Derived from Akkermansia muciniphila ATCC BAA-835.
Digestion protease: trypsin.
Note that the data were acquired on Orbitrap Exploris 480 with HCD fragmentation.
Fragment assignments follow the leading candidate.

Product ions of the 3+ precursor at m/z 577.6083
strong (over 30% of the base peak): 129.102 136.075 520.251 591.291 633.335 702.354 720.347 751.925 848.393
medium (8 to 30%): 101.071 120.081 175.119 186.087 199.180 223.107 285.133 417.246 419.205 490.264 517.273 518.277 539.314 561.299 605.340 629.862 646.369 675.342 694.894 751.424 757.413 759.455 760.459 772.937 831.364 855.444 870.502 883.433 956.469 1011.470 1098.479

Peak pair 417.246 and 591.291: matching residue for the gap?
The difference is 174.045, which corresponds to cysteine (C) with propionamide, residue mass 174.046.

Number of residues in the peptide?
It contains 13 residues.

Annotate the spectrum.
[(175.119, "y1 +R"), (417.246, "y3 +LE"), (591.291, "y4 +C[Propionamide]"), (848.393, "y6 +QE"), (1098.479, "y8 +SY"), (419.205, "b3 +RFD"), (520.251, "b4 +T"), (633.335, "b5 +I"), (883.433, "b7 +SY"), (831.364, "y6-NH3"), (702.354, "b6-H2O"), (605.340, "a5"), (101.071, "immonium Q"), (120.081, "immonium F"), (136.075, "immonium Y")]

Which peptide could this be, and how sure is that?
RFDTISYQEC[Propionamide]LER
Chance of being right: 90%

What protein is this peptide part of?
Uridylate kinase (pyrH, B2UKM0), residues 184 to 196.

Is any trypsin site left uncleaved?
Yes: after R1 (1 in all).

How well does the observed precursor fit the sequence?
The m/z calculates to 577.6104, so the error is -3.6 ppm.